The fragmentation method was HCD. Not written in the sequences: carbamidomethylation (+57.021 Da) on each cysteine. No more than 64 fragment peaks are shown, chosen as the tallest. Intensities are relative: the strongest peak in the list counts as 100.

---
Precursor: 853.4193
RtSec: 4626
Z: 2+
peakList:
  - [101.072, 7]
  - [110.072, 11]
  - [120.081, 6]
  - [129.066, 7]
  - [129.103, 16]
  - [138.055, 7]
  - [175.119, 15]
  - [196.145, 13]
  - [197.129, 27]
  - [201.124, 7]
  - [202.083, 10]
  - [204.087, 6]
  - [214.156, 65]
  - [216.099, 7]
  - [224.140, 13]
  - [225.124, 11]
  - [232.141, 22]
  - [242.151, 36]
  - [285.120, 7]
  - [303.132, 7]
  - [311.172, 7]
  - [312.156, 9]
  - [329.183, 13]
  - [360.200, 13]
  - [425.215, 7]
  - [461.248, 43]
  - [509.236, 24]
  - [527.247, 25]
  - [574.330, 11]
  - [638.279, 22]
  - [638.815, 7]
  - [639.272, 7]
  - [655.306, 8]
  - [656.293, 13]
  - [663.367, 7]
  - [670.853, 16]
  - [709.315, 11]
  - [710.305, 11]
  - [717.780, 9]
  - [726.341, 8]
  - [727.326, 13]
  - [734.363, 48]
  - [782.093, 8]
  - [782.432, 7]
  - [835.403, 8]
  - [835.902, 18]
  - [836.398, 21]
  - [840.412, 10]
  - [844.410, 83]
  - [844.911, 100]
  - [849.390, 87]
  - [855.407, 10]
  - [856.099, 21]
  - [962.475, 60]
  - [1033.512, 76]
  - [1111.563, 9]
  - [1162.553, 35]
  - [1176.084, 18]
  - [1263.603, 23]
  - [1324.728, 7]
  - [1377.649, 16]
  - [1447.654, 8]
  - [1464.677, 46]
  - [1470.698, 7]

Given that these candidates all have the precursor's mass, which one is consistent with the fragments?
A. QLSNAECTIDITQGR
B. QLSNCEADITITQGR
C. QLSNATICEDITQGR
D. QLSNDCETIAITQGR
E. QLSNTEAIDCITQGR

QLSNTEAIDCITQGR, candidate E.

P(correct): 0.99
Peak assignments:
- prec-H2O^2+ 13C, 844.91
- y7, 849.39
- prec-H2O^2+, 844.41
- y9, 1033.51
- a2, 214.16
- y8, 962.48
- y6, 734.36
- y13, 1464.68
- y4, 461.25
- b2, 242.15
- y10, 1162.55
- b5-NH3, 527.25
- y11, 1263.60
- y2, 232.14
- y12, 1377.65
- y1, 175.12
- b7-NH3, 727.33
- b3, 329.18
- b2-H2O, 224.14
- b6-NH3, 656.29
- y3, 360.20
- b2-NH3, 225.12
- y5, 574.33
- b8-NH3, 840.41
- internal SN, 202.08
- b3-NH3, 312.16
- b7-H2O, 726.34
- b6-H2O, 655.31
- y13-NH3, 1447.65
- b4-H2O, 425.22
- internal NT, 216.10
- a1, 101.07
- internal SNT, 303.13
- b3-H2O, 311.17
- internal LS, 201.12
- internal SNT-H2O, 285.12